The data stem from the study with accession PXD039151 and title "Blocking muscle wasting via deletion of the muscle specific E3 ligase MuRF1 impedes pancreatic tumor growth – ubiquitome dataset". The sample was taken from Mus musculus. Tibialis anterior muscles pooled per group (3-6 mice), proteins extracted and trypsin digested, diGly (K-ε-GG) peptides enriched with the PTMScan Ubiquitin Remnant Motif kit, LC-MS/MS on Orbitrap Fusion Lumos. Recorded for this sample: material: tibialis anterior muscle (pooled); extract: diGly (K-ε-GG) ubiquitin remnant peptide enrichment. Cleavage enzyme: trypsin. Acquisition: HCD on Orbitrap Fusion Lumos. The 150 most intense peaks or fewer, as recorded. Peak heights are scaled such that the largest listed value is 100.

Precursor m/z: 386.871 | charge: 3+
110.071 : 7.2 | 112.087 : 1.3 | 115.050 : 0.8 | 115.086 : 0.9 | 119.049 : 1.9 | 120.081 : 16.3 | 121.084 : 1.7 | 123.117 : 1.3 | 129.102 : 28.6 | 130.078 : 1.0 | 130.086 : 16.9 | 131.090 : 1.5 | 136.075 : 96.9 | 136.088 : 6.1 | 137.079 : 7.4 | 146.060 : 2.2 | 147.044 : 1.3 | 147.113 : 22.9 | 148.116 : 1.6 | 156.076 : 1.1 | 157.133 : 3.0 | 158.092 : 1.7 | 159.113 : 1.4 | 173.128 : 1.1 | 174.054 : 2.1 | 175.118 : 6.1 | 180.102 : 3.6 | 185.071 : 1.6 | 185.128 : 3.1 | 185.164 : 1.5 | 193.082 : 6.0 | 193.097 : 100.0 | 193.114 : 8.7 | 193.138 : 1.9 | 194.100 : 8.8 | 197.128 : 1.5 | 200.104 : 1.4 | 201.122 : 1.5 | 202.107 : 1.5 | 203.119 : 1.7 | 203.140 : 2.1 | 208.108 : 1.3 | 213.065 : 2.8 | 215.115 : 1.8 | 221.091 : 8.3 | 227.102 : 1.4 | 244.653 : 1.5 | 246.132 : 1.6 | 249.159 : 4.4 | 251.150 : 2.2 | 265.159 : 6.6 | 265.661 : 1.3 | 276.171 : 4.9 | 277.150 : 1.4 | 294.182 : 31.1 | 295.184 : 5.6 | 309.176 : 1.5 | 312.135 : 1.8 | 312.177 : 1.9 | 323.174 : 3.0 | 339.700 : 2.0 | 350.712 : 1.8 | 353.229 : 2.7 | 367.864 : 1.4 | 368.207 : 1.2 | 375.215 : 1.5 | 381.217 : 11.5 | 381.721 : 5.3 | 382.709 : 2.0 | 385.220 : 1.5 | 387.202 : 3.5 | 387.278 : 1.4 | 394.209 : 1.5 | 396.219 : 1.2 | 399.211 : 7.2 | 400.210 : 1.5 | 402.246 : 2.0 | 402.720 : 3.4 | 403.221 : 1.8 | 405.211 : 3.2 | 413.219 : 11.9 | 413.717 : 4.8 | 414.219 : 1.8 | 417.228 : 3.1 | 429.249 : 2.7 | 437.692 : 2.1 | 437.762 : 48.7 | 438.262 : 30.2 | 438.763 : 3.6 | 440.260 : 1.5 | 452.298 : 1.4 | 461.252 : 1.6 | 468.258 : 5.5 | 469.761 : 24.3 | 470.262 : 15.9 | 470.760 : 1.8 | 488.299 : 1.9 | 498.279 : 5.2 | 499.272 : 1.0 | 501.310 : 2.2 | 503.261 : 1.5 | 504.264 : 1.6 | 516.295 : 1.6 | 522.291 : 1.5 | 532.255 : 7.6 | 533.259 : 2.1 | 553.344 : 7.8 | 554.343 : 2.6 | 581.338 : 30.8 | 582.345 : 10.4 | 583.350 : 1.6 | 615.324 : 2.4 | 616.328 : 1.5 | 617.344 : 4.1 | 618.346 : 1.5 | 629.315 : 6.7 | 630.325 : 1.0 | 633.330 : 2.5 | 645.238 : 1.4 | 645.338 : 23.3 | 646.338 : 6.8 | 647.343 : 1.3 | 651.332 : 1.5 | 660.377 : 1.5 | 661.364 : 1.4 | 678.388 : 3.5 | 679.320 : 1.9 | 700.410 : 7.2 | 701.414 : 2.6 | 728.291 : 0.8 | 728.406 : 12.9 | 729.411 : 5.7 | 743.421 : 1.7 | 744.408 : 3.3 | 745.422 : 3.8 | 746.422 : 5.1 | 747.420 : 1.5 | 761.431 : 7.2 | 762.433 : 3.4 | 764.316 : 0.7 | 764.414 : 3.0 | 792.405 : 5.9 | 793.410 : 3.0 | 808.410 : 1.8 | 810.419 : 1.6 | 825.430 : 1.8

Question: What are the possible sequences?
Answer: GYLM[Oxidation]RVEFK
Est. probability: 99%

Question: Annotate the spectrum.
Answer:
- a2, 193.097
- immonium Y, 136.075
- y7-CH4SO²⁺, 437.762
- y2, 294.182
- y7-CH4SO²⁺ iso1, 438.262
- y1-H2O, 129.102
- y7²⁺, 469.761
- y1, 147.113
- y1-NH3, 130.086
- immonium F, 120.081
- y7²⁺ iso1, 470.262
- y6²⁺, 413.219
- y6-CH4SO²⁺, 381.217
- a2 iso1, 194.100
- b2, 221.091
- internal M[Oxidation]RVE, 532.255
- immonium Y iso1, 137.079
- y6-CH4SO, 761.431
- y2 iso1, 295.184
- y6-CH4SO²⁺ iso1, 381.721
- y2-H2O, 276.171
- y6²⁺ iso1, 413.717
- y7-CH4SO²⁺ iso2, 438.763
- y5, 678.388
- y6-CH4SO iso1, 762.433
- y3-H2O, 405.211
- internal LM[Oxidation]R, 417.228
- internal M[Oxidation]RVE iso1, 533.259
- y5²⁺, 339.700
- y6²⁺ iso2, 414.219
- y6-NH3, 808.410
- y7²⁺ iso2, 470.760
- y6, 825.430
- immonium F iso1, 121.084
- internal LM[Oxidation]RV, 516.295
- y1 iso1, 148.116
- y7-NH3²⁺, 461.252
- y5-H2O, 660.377
- internal RVE, 385.220
- y4, 522.291
- y1-NH3 iso1, 131.090
- y5-NH3, 661.364
- y8³⁺, 367.864
- y2-NH3, 277.150
- immonium R-NH3, 112.087